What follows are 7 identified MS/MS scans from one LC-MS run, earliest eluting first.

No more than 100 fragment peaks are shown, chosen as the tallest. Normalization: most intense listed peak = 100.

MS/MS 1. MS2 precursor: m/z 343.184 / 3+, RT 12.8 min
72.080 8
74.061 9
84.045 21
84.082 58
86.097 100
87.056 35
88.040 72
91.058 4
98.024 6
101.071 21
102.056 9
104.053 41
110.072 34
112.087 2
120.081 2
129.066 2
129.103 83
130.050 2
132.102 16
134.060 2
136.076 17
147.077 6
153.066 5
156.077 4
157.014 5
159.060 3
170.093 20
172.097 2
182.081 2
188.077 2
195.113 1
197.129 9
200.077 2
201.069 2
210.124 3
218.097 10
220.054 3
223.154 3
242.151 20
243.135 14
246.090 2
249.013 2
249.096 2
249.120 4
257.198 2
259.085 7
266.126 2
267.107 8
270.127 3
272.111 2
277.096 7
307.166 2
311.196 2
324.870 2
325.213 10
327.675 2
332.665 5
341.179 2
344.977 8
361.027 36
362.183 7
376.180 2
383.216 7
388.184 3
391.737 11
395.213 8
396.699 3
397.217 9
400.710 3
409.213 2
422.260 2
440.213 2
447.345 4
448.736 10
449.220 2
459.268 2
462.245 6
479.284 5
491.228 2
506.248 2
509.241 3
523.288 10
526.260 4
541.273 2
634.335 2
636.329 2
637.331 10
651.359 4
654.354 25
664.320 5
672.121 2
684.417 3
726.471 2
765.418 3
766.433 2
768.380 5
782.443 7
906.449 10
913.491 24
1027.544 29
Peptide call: NMKKEHQL (prob. 99%)
Modifications: none; Residues whose order the peaks leave open: none
Ion assignments:
- y1, 132.102
- y3, 397.217
- y4, 526.260
- y5, 654.354
- y6, 782.443
- y7, 913.491
- b2, 246.090
- b6, 768.380
- y2-18, 242.151
- y2-17, 243.135
- y4-17, 509.241
- y5-17, 637.331
- y6-17, 765.418
- y6-17(2+), 383.216
- y7-17(2+), 448.736
- b6-17(2+), 376.180
- b7-17(2+), 440.213
- a1, 87.056
- a2, 218.097
- imm(E-18), 84.045
- imm(K-17), 84.082
- imm(L/I), 86.097
- imm(Q), 101.071
- imm(E), 102.056
- imm(M), 104.053
- imm(H), 110.072

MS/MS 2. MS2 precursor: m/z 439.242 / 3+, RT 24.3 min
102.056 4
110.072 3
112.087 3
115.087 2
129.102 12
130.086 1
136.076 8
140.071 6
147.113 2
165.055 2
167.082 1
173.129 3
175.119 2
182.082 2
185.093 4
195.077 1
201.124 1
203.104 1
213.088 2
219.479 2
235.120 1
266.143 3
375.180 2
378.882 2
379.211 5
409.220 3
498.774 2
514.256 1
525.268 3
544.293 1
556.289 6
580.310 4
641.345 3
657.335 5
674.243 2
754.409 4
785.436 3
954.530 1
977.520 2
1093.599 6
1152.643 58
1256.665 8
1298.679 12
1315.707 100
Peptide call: RSMRKTFARY (prob. 90%)
Modifications: none; Residues whose order the peaks leave open: S2-M3, A8-R9
Ion assignments:
- y1, 182.082
- y3, 409.220
- y4, 556.289
- y5, 657.335
- y6, 785.436
- y9(2+), 580.310
- b3, 375.180
- b4(2+), 266.143
- b4-17, 514.256
- p, 1315.707
- imm(R-17), 112.087
- imm(Y), 136.076

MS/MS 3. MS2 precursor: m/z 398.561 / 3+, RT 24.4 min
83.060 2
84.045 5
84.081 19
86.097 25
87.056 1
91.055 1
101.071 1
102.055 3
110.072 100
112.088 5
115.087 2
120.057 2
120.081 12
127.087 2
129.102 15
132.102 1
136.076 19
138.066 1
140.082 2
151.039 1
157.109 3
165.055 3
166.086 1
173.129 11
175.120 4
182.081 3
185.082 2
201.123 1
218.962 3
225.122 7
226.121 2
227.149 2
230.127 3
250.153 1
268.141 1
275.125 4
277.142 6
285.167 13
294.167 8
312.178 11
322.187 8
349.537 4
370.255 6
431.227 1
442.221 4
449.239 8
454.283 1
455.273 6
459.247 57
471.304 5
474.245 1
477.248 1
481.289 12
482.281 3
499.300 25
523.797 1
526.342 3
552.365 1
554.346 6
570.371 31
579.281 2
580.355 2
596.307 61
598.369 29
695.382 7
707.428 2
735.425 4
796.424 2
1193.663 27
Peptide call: RQLTVHHRF (prob. 99%)
Modifications: none; Residues whose order the peaks leave open: R1-Q2
Ion assignments:
- y1, 166.086
- y2, 322.187
- y3, 459.247
- y3(2+), 230.127
- y4, 596.307
- y5, 695.382
- y6, 796.424
- b2, 285.167
- b4, 499.300
- b4(2+), 250.153
- b5, 598.369
- b6, 735.425
- y3-17, 442.221
- y4-17, 579.281
- b2-17, 268.141
- b4-18, 481.289
- b5-18, 580.355
- a3, 370.255
- a4, 471.304
- a5, 570.371
- a6, 707.428
- p, 1193.663
- int. TV-28, 173.129
- int. TV, 201.123
- int. HH, 275.125
- int. HR, 294.167
- int. HHR, 431.227
- imm(Q-17), 84.045
- imm(L/I), 86.097
- imm(Q), 101.071
- imm(H), 110.072
- imm(R-17), 112.088
- imm(F), 120.081

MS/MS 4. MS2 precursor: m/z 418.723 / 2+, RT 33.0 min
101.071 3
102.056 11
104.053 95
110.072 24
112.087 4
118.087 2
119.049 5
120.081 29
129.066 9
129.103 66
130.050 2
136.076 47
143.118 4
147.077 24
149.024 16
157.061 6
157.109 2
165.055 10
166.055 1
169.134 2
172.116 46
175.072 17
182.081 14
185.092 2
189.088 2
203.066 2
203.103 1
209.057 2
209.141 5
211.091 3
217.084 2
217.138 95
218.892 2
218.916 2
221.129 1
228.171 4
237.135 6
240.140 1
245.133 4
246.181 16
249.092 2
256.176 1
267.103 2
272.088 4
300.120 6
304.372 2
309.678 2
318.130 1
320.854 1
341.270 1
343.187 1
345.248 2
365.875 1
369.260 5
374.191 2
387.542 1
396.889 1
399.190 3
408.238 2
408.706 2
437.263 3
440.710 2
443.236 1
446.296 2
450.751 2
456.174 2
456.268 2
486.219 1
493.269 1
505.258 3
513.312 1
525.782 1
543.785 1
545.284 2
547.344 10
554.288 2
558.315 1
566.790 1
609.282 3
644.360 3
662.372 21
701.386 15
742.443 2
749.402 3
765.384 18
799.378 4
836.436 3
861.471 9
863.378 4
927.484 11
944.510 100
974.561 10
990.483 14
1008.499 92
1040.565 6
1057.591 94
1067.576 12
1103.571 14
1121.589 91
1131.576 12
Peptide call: SSDTTVKV (prob. 90%)
Modifications: none; Residues whose order the peaks leave open: none
Ion assignments:
- y1, 118.087
- y2, 246.181
- y3, 345.248
- y4, 446.296
- y5, 547.344
- y6, 662.372
- y7, 749.402
- b2, 175.072
- y2-18, 228.171
- y6-18, 644.360
- b2-18, 157.061
- b3-18, 272.088
- a2, 147.077
- p, 836.436

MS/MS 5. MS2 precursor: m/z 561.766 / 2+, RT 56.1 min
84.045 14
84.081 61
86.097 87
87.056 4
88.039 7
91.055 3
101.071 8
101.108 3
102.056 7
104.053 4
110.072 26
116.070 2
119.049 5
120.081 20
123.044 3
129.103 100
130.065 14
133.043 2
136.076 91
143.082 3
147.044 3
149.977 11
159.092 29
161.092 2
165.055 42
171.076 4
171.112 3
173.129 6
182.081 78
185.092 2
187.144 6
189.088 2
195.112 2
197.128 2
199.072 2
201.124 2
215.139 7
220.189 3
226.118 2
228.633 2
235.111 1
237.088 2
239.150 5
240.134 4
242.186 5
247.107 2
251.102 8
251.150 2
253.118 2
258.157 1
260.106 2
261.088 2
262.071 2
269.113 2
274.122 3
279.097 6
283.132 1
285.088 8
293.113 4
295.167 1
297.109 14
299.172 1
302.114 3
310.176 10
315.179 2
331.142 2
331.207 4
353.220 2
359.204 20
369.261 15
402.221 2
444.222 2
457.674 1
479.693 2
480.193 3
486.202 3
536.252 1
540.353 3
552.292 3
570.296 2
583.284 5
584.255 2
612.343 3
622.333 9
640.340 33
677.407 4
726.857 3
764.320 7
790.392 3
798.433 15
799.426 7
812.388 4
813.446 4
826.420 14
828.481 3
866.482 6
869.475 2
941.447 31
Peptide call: RTTPPSWDY (prob. 99%)
Modifications: none; Residues whose order the peaks leave open: R1-T2, P5-S6
Ion assignments:
- y1, 182.081
- y2, 297.109
- y6, 764.320
- b2, 258.157
- b3, 359.204
- b4(2+), 228.633
- b6, 640.340
- b7, 826.420
- b8, 941.447
- y2-18, 279.097
- b6-18, 622.333
- a3, 331.207
- a6, 612.343
- int. PSWD, 486.202
- imm(D), 88.039
- imm(Y), 136.076
- imm(W), 159.092

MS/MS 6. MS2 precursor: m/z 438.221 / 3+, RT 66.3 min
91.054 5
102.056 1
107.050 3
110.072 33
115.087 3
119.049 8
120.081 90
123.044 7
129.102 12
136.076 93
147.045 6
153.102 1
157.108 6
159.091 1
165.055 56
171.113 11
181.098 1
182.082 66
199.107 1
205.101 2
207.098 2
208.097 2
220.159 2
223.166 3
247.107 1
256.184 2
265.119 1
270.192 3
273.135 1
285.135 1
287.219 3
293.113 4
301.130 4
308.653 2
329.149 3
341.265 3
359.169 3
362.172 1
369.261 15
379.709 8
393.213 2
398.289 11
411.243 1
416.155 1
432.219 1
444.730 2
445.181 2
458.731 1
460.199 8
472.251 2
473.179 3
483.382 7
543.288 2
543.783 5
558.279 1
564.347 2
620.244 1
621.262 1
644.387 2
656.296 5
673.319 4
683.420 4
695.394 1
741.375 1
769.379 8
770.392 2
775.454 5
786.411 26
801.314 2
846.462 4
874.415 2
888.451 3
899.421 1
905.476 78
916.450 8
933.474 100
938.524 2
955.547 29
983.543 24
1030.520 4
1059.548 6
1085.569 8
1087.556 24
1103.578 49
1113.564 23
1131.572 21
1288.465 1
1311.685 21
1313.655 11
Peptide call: RGMDRGLFPTY (prob. 99%)
Modifications: none; Residues whose order the peaks leave open: R1-D4
Ion assignments:
- y1, 182.082
- b4, 460.199
- b5(2+), 308.653
- b6, 673.319
- b7, 786.411
- b8, 933.474
- b9, 1030.520
- b10, 1131.572
- y2-18, 265.119
- y3-18, 362.172
- b6-17, 656.296
- b7-17, 769.379
- b8-17, 916.450
- b8-17(2+), 458.731
- b10-18, 1113.564
- a8, 905.476
- a10, 1103.578
- p-18(3+), 432.219
- int. GL, 171.113
- int. PT-18, 181.098
- int. PT, 199.107
- imm(F), 120.081
- imm(Y), 136.076

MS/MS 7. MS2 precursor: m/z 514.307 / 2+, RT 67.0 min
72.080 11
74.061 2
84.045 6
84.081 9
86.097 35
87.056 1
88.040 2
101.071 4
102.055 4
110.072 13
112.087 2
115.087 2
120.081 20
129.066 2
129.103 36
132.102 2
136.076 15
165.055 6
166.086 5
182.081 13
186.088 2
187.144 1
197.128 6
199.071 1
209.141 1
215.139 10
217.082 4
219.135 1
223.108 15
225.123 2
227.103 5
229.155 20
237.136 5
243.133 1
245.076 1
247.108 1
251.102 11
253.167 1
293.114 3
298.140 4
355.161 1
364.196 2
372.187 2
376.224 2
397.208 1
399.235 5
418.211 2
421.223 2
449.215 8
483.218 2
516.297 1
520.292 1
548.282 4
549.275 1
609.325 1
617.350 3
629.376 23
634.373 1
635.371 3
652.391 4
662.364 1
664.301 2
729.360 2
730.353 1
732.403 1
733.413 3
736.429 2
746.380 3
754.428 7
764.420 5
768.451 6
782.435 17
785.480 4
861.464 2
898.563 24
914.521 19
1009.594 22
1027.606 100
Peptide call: EIRPRFPL (prob. 99%)
Modifications: none; Residues whose order the peaks leave open: P4-R5
Ion assignments:
- y1, 132.102
- y2, 229.155
- y3, 376.224
- y5, 629.376
- y6, 785.480
- y7, 898.563
- b2, 243.133
- b3, 399.235
- b5, 652.391
- y6-17, 768.451
- b2-18, 225.123
- b5-18, 634.373
- b6-17, 782.435
- a1, 102.055
- a2, 215.139
- p, 1027.606
- imm(E-18), 84.045
- imm(L/I), 86.097
- imm(R-17), 112.087
- imm(F), 120.081

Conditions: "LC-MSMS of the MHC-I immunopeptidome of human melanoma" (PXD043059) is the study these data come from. Organism: Homo sapiens. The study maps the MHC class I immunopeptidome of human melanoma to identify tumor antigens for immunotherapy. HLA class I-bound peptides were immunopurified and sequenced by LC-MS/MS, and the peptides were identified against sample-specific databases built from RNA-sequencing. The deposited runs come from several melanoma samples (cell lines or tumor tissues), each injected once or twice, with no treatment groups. Recorded for this sample: extract: MHC class I immunoprecipitated peptides. Enzyme: none (no digestion step). The mass spectrometer used for acquisition was orbitrap.